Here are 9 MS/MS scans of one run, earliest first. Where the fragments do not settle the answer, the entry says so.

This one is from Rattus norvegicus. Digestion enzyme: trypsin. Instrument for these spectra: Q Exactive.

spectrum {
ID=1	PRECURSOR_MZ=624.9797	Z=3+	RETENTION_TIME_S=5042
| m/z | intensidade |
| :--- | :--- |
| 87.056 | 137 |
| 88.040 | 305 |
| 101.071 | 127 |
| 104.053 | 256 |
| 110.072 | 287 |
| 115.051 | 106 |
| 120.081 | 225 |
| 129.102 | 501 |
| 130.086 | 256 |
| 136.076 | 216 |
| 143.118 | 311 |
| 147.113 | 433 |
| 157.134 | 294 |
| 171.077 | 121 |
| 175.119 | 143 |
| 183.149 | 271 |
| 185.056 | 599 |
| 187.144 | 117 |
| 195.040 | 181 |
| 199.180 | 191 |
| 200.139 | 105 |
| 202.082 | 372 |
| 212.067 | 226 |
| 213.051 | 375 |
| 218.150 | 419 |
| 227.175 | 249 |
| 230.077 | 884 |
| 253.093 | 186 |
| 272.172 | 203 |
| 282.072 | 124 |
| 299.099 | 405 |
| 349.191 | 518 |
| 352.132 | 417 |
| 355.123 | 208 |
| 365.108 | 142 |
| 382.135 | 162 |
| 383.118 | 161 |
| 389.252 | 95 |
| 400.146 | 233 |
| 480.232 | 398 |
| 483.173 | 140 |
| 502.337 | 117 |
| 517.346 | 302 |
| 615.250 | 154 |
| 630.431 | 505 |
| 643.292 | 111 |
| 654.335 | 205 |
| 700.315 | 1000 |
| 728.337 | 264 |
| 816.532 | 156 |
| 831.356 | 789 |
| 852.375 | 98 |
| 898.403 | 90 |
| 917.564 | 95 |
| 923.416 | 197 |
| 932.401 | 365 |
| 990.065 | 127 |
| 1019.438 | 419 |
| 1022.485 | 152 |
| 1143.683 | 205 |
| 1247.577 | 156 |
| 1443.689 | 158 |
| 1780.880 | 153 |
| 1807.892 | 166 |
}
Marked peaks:
y1: 147.113
b2: 202.082
y1-H2O: 129.102
y1-NH3: 130.086
y12-H2O: 1443.689
b2-NH3: 185.056
N immonium: 87.056
D immonium: 88.040
Q immonium: 101.071
H immonium: 110.072
Y immonium: 136.076
Candidates:
1. SNPIQGLSAHWDYEKK (toss-up)
Likely co-fragmented peptide: DNSTMGYMMAK (2+, m/z 624.76): y2 218.150, b2 230.077, y3 349.191, y4 480.232, y5 643.292, y6 700.315, y7 831.356, y8 932.401, y9 1019.438

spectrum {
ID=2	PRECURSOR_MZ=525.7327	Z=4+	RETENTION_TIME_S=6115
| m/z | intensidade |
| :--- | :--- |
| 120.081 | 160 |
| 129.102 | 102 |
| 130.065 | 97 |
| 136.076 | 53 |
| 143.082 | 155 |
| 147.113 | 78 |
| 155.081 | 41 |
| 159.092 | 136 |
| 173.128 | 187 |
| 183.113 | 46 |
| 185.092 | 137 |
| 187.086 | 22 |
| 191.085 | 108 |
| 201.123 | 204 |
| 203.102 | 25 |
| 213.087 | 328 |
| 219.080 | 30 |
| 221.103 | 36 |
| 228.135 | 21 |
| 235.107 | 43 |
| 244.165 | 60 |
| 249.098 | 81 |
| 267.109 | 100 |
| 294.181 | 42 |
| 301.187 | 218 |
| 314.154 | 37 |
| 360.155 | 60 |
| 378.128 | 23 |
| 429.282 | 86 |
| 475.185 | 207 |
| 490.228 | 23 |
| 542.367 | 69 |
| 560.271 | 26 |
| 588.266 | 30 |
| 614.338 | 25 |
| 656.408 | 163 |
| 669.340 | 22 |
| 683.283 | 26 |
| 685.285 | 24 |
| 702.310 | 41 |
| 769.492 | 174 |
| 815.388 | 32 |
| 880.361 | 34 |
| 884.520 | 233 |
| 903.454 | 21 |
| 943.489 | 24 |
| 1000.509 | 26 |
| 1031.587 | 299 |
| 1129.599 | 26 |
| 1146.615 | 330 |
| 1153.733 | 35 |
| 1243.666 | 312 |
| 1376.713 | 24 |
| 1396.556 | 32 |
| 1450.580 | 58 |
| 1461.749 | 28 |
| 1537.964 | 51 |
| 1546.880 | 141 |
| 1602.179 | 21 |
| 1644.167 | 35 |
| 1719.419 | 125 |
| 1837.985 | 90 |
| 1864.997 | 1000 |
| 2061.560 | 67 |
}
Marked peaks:
y1: 147.113
y2: 294.181
y5: 669.340
b2: 267.109
b7: 880.361
y1-H2O: 129.102
b2-H2O: 249.098
F immonium: 120.081
Y immonium: 136.076
W immonium: 159.092
Candidates:
1. EHPESYHSFMWNNFFK (very likely)
Modifications: none
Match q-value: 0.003
Stretches of unproven order: E1-H2, P3-H7, S8-W11, N12-F14
Likely co-fragmented peptide: ISMPDFDLNLKGPK (3+, m/z 525.61): b2 201.123, y2 244.165, y3 301.187, y4 429.282, y5 542.367, y6 656.408, y7 769.492, y8 884.520, y9 1031.587, y10 1146.615, y11 1243.666, y13 1461.749

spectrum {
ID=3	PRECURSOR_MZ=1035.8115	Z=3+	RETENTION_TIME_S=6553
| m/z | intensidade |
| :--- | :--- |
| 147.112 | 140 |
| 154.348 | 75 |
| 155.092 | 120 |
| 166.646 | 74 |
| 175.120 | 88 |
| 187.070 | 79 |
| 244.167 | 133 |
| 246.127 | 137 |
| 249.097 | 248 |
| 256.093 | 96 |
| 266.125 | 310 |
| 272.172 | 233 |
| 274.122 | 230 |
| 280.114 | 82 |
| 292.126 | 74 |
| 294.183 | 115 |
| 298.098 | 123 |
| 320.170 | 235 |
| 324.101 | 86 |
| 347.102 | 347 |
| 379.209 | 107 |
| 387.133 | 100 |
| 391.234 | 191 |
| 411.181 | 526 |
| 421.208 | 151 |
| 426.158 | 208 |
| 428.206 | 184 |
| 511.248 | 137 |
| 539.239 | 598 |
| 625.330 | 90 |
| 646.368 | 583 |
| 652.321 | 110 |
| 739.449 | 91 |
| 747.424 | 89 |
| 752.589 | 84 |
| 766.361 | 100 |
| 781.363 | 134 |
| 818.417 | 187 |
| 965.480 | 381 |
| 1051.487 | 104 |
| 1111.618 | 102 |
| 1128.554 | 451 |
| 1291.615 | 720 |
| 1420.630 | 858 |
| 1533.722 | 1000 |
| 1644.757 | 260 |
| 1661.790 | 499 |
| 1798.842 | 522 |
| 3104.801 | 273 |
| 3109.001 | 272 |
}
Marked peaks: no ion series assigned
Candidates: no confident match
Part of the spectrum fits: IC[Carbamidomethyl]HQIEYYFGDFNLPR (2+, m/z 1036.49): y1 175.120, y2 272.172, b2 274.122, b3 411.181, b4 539.239, y5 646.368, b5 652.321, b6 781.363, y7 818.417, y8 965.480, y9 1128.554, y10 1291.615, y13 1661.790

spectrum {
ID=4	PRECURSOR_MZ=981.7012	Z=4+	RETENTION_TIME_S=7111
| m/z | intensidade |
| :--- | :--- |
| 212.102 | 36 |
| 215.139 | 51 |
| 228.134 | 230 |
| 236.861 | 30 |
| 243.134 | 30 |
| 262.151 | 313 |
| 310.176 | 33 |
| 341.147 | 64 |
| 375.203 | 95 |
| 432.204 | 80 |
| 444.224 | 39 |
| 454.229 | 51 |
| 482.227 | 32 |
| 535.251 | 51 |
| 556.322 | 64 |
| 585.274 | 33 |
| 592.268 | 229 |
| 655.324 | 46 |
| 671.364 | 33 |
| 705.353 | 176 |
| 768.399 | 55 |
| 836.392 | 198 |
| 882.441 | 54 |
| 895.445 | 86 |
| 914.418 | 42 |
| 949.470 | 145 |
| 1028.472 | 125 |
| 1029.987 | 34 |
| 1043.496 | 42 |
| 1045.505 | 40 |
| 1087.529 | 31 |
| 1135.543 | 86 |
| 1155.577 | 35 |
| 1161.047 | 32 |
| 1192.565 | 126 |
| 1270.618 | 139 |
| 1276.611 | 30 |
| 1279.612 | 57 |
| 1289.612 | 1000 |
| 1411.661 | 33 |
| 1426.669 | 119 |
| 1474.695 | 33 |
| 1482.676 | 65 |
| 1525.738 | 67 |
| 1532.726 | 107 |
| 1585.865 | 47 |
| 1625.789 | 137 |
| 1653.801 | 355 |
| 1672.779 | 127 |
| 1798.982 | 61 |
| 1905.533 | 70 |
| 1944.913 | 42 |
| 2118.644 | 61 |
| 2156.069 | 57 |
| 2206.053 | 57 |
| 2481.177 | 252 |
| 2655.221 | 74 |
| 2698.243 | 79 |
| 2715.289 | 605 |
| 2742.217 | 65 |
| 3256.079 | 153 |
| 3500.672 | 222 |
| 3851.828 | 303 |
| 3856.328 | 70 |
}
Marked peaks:
y2: 310.176
y7: 895.445
y11: 1411.661
y12: 1482.676
y23+++: 914.418
b2: 243.134
b12: 1270.618
a2: 215.139
Candidates:
1. ELSTSAFQAFTSGNYDAC[Carbamidomethyl]LQHLAC[Carbamidomethyl]LQDINKDDYK (toss-up)
Likely co-fragmented peptide: NIFSFYLNRDPTGQPGGELMLGGTDSR (3+, m/z 981.48): b2 228.134, y2 262.151, b3 375.203, y5 535.251, y6 592.268, y7 705.353, y8 836.392, y11 1135.543, y12 1192.565, y13 1289.612, y15 1474.695, b13 1525.738, b14 1653.801, y23 2481.177, y25 2715.289

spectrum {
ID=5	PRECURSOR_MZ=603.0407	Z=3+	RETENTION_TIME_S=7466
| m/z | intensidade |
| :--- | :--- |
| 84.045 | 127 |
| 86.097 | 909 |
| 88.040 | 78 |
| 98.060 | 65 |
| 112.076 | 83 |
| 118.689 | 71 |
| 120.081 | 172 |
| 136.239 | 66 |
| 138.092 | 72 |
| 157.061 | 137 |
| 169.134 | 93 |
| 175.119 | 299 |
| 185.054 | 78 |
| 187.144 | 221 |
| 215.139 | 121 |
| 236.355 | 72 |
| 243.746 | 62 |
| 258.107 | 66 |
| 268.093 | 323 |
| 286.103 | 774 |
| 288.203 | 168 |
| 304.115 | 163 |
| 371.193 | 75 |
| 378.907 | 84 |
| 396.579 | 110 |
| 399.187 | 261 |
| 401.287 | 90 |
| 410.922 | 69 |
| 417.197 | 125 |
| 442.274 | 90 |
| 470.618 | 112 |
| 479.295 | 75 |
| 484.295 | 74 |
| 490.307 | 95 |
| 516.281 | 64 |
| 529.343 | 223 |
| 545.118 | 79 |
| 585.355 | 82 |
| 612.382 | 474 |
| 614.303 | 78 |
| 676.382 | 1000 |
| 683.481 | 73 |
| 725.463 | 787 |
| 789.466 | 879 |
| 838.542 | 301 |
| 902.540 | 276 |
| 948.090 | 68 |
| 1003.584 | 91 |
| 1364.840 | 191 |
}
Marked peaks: no ion series assigned
Candidates: no confident match

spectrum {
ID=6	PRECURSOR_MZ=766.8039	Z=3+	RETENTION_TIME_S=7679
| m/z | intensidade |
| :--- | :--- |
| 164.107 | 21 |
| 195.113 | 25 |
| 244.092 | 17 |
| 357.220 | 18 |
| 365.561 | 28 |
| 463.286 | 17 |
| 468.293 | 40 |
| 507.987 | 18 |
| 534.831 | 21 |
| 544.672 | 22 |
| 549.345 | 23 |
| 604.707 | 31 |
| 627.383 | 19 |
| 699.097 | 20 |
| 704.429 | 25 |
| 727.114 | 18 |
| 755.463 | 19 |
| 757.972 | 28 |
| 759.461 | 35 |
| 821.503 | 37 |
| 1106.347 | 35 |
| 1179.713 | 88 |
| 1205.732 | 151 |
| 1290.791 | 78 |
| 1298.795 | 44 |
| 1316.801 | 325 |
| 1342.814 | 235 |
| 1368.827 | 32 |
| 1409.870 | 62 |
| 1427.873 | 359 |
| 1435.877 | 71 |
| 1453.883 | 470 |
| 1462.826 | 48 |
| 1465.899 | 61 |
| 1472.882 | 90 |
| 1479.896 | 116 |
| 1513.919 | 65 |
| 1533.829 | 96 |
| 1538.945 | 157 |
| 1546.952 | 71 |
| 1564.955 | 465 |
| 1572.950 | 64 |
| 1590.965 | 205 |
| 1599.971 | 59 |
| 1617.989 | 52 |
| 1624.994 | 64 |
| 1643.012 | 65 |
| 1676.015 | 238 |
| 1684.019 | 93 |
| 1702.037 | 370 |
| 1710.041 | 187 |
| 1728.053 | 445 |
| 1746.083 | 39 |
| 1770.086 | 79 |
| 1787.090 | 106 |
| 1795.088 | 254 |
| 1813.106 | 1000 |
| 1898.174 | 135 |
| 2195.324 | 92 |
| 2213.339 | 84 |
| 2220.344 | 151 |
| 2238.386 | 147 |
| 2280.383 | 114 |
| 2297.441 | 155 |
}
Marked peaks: no ion series assigned
Candidates: none found

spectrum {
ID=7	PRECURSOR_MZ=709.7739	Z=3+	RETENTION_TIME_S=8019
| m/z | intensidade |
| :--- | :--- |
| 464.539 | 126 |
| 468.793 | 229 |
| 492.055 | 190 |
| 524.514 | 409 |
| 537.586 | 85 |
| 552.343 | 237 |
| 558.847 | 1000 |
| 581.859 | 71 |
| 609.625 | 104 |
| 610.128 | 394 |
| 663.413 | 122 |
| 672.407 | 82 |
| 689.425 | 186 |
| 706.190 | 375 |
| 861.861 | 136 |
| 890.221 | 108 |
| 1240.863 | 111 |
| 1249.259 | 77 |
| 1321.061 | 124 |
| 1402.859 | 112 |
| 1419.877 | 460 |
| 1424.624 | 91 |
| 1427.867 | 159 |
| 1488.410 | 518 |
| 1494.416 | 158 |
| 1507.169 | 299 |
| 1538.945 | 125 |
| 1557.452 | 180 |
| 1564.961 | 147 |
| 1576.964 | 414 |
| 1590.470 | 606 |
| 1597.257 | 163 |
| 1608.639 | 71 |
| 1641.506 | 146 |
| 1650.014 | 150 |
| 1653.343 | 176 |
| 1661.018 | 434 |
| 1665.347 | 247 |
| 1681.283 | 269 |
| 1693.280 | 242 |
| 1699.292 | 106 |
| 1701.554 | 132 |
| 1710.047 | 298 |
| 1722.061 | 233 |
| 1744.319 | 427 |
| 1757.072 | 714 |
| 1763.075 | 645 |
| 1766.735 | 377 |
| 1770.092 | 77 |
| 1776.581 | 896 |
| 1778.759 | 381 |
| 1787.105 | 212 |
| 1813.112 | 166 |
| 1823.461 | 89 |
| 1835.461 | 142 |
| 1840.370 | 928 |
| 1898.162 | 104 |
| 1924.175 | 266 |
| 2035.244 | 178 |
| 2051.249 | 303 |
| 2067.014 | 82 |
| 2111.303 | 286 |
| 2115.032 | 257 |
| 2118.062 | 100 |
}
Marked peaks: no ion series assigned
Candidates: none found

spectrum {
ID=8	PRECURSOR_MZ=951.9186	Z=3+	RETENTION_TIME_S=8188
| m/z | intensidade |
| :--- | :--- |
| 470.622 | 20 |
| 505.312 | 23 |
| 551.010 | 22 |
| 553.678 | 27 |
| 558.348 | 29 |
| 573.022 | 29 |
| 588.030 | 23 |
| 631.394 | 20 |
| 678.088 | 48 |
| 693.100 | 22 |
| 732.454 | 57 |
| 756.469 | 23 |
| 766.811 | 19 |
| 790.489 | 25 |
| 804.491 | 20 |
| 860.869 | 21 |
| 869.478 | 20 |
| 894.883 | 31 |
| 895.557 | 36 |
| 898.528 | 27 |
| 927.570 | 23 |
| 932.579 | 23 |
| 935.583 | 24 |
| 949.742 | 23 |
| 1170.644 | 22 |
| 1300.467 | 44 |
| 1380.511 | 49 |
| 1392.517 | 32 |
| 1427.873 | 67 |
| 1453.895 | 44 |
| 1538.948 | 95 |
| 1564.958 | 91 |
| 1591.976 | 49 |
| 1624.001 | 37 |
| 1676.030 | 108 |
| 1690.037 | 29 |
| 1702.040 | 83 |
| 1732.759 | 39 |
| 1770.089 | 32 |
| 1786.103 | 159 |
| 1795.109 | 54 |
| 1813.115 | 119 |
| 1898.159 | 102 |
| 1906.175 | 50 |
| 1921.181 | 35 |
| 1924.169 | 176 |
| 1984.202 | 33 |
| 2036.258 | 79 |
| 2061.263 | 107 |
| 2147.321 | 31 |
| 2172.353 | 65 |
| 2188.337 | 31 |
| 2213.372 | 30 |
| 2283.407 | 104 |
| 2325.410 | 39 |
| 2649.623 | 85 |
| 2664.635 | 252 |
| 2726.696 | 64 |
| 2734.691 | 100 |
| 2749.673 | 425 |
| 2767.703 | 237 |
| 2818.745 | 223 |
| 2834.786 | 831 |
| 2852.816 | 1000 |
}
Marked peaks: no ion series assigned
Candidates: no reliable match

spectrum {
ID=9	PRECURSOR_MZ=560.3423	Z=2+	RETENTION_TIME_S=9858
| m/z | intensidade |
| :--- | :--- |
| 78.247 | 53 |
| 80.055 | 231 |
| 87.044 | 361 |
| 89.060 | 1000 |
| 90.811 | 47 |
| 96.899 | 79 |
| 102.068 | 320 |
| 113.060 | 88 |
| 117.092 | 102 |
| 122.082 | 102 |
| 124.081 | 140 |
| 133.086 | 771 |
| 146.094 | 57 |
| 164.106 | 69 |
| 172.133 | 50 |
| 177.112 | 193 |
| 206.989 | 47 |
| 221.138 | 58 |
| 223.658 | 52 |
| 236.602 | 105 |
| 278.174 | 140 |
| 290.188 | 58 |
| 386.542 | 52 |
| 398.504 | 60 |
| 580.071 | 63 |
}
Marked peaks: no ion series assigned
Candidates: unidentified